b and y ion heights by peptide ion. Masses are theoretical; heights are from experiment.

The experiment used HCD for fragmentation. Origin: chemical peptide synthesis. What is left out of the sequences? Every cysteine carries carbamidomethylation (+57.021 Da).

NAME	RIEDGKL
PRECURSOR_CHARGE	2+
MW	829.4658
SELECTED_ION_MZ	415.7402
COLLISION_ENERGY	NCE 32
132.102 ... 14 [y1]
260.197 ... 4 [y2]
270.192 ... 8 [b2]
317.218 ... 8 [y3]
350.193 ... 4 [b6 2+]
399.235 ... 22 [b3]
514.262 ... 100 [b4]
571.283 ... 87 [b5]
699.378 ... 27 [b6]

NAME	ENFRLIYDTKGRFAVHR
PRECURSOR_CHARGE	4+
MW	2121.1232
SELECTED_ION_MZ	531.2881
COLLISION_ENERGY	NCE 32
175.119 ... 34 [y1]
244.093 ... 4 [b2]
274.135 ... 2 [b4 2+]
312.178 ... 5 [y2]
324.195 ... 4 [y8 3+]
330.677 ... 5 [b5 2+]
357.877 ... 95 [y9 3+]
396.220 ... 9 [y10 3+]
411.246 ... 3 [y3]
421.741 ... 52 [y7 2+]
450.574 ... 23 [y11 3+]
482.283 ... 2 [y4]
485.788 ... 35 [y8 2+]
488.269 ... 3 [y12 3+]
525.963 ... 3 [y13 3+]
536.312 ... 76 [y9 2+]
547.262 ... 8 [b4]
577.997 ... 8 [y14 3+]
593.826 ... 85 [y10 2+]
627.020 ... 33 [y15 3+]
629.352 ... 3 [y5]
650.011 ... 2 [b16 3+]
660.346 ... 19 [b5]
665.034 ... 26 [y16 3+]
675.357 ... 100 [y11 2+]
731.899 ... 5 [y12 2+]
773.430 ... 12 [b6]
788.441 ... 3 [y13 2+]
936.494 ... 1 [b7]
1051.521 ... 11 [b8]

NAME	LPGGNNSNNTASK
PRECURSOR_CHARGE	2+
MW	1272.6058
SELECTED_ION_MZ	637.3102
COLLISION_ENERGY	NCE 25
147.113 ... 3 [y1]
211.144 ... 5 [b2]
234.145 ... 8 [y2]
268.166 ... 1 [b3]
305.182 ... 3 [y3]
325.187 ... 1 [b4]
406.230 ... 2 [y4]
439.230 ... 1 [b5]
532.242 ... 3 [y11 2+]
580.768 ... 100 [y12 2+]
634.315 ... 2 [y6]
721.348 ... 3 [y7]
835.390 ... 3 [y8]
949.433 ... 2 [y9]
969.438 ... 1 [b10]
1006.455 ... 2 [y10]
1040.476 ... 2 [b11]
1063.476 ... 14 [y11]
1127.508 ... 2 [b12]
1160.529 ... 2 [y12]

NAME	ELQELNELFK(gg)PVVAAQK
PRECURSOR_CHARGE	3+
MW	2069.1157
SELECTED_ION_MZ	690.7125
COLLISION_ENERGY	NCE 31
147.113 ... 11 [y1]
243.134 ... 13 [b2]
275.171 ... 5 [y2]
346.208 ... 7 [y3]
356.721 ... 12 [y7 2+]
371.193 ... 6 [b3]
417.246 ... 13 [y4]
477.790 ... 20 [y8 2+]
500.235 ... 3 [b4]
516.314 ... 14 [y5]
551.324 ... 8 [y9 2+]
607.866 ... 5 [y10 2+]
613.319 ... 3 [b5]
615.382 ... 5 [y6]
672.388 ... 5 [y11 2+]
712.435 ... 100 [y7]
727.362 ... 2 [b6]
729.409 ... 7 [y12 2+]
785.951 ... 6 [y13 2+]
850.473 ... 6 [y14 2+]
856.405 ... 7 [b7]
914.502 ... 5 [y15 2+]
954.573 ... 12 [y8]
1101.641 ... 12 [y9]
1116.557 ... 3 [b9]
1214.726 ... 5 [y10]

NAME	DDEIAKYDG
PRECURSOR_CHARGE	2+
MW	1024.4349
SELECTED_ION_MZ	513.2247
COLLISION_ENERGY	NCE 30
191.066 ... 12 [y2]
231.061 ... 92 [b2]
333.676 ... 2 [y6 2+]
354.130 ... 17 [y3]
360.104 ... 88 [b3]
473.188 ... 9 [b4]
482.225 ... 33 [y4]
544.225 ... 4 [b5]
553.262 ... 100 [y5]
666.346 ... 39 [y6]
795.388 ... 18 [y7]
835.383 ... 4 [b7]
950.410 ... 2 [b8]

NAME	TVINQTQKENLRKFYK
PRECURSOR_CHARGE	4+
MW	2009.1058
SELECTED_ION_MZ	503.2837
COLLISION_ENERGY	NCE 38
147.113 ... 100 [y1]
201.123 ... 75 [b2]
310.176 ... 30 [y2]
457.245 ... 13 [y3]
484.787 ... 8 [y7 2+]
528.295 ... 6 [y12 3+]
549.309 ... 22 [y8 2+]
566.309 ... 23 [y13 3+]
585.340 ... 11 [y4]
604.004 ... 6 [y14 3+]
613.356 ... 27 [y9 2+]
635.344 ... 4 [b11 2+]
677.385 ... 22 [y10 2+]
727.909 ... 59 [y11 2+]
741.441 ... 9 [y5]
785.415 ... 9 [b7]
791.939 ... 21 [y12 2+]
848.960 ... 45 [y13 2+]
968.568 ... 14 [y7]
1097.610 ... 19 [y8]
1225.705 ... 12 [y9]

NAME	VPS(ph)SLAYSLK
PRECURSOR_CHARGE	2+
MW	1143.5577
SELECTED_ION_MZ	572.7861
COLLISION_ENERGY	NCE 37
147.113 ... 84 [y1]
197.128 ... 34 [b2]
260.197 ... 40 [y2]
347.229 ... 79 [y3]
364.127 ... 6 [b3]
510.292 ... 71 [y4]
523.252 ... 100 [y9 2+]
564.243 ... 4 [b5]
581.329 ... 88 [y5]
635.280 ... 10 [b6]
694.413 ... 25 [y6]
781.445 ... 55 [y7]
948.444 ... 30 [y8]

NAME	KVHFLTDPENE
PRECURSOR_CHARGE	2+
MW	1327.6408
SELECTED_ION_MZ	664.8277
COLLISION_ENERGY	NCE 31
148.060 ... 27 [y1]
228.171 ... 7 [b2]
262.103 ... 64 [y2]
365.230 ... 31 [b3]
421.232 ... 14 [b7 2+]
469.758 ... 13 [b8 2+]
488.199 ... 64 [y4]
512.298 ... 18 [b4]
534.280 ... 30 [b9 2+]
591.301 ... 19 [b10 2+]
603.226 ... 9 [y5]
625.382 ... 24 [b5]
704.273 ... 4 [y6]
726.430 ... 19 [b6]
817.357 ... 6 [y7]
841.457 ... 100 [b7]
938.509 ... 3 [b8]
964.426 ... 3 [y8]
1067.552 ... 52 [b9]
1101.485 ... 5 [y9]
1181.595 ... 5 [b10]

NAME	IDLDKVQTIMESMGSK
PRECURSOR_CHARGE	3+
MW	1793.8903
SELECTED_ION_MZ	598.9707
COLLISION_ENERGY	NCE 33
147.113 ... 26 [y1]
229.118 ... 62 [b2]
234.145 ... 11 [y2]
291.166 ... 25 [y3]
342.202 ... 7 [b3]
385.165 ... 3 [y7 2+]
422.207 ... 6 [y4]
509.239 ... 37 [y5]
585.324 ... 4 [b5]
638.281 ... 35 [y6]
669.841 ... 21 [y12 2+]
727.355 ... 20 [y13 2+]
769.322 ... 100 [y7]
783.897 ... 43 [y14 2+]
812.451 ... 6 [b7]
841.410 ... 75 [y15 2+]
882.406 ... 28 [y8]
913.499 ... 25 [b8]
983.454 ... 41 [y9]
1111.512 ... 45 [y10]
1210.581 ... 25 [y11]

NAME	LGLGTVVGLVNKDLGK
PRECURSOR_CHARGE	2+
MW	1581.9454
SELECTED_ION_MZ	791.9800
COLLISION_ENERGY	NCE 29
147.113 ... 10 [y1]
171.113 ... 7 [b2]
204.134 ... 17 [y2]
284.197 ... 4 [b3]
317.218 ... 25 [y3]
341.218 ... 3 [b4]
432.245 ... 9 [y4]
521.816 ... 2 [y10 2+]
541.334 ... 8 [b6]
560.340 ... 4 [y5]
571.351 ... 2 [y11 2+]
621.874 ... 7 [y12 2+]
640.403 ... 8 [b7]
650.385 ... 24 [y13 2+]
674.383 ... 22 [y6]
706.927 ... 22 [y14 2+]
735.438 ... 15 [y15 2+]
773.452 ... 23 [y7]
810.508 ... 3 [b9]
886.536 ... 11 [y8]
943.557 ... 100 [y9]
1042.625 ... 86 [y10]
1141.694 ... 25 [y11]
1242.742 ... 10 [y12]
1266.742 ... 14 [b13]
1299.763 ... 12 [y13]
1379.826 ... 7 [b14]